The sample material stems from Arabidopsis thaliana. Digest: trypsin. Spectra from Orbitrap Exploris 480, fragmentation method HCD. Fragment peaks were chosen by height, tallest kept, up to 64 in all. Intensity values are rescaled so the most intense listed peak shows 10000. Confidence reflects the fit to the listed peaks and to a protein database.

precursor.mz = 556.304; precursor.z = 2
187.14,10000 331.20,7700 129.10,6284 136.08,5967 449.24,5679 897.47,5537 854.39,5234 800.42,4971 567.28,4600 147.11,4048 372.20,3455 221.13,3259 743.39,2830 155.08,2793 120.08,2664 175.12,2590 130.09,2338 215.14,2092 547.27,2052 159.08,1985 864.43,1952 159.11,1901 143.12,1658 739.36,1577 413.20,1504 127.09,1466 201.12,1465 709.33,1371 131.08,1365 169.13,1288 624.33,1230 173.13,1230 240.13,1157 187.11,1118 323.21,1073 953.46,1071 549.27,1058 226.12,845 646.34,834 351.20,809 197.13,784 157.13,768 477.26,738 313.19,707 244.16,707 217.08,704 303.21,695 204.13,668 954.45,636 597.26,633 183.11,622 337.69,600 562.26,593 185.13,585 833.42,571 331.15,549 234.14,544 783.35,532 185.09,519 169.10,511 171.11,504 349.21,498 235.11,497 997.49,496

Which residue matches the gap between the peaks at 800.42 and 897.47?
Observed 97.05, residue mass 97.05, matched to proline (P).

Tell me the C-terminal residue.
Lysine (K).

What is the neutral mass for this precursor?
Computed: 1110.593 Da. Method: (m/z − 1.00728) × 2.

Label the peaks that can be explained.
y1 +K = 147.11; y2 +S = 234.14; y3 +P = 331.20; y5 +TD = 547.27; y6 +V = 646.34; y7 +P = 743.39; y7 2+ = 372.20; y8 +G = 800.42; y9 +P = 897.47; y9 2+ = 449.24; b2 +TL = 215.14; y1-H2O = 129.10; y1-NH3 = 130.09; y3-H2O = 313.19; b2-H2O = 197.13; b4-H2O = 351.20; a2 = 187.14; int. PG-CO = 127.09; int. PG = 155.08; int. VT-CO = 173.13; int. VT-H2O = 183.11; int. PS = 185.09; int. VT = 201.12; int. TD = 217.08; int. PVTD = 413.20; int. PGPVTD = 567.28

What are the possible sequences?
TLPGPVTDPSK
Estimated probability: 0.99
Probable second peptide in the scan: ASVDDFSSGVK (2+), giving b2 = 159.08; y3 = 303.21; y5 = 477.26; y6 = 624.33; y7 = 739.36; y8 = 854.39; y9 = 953.46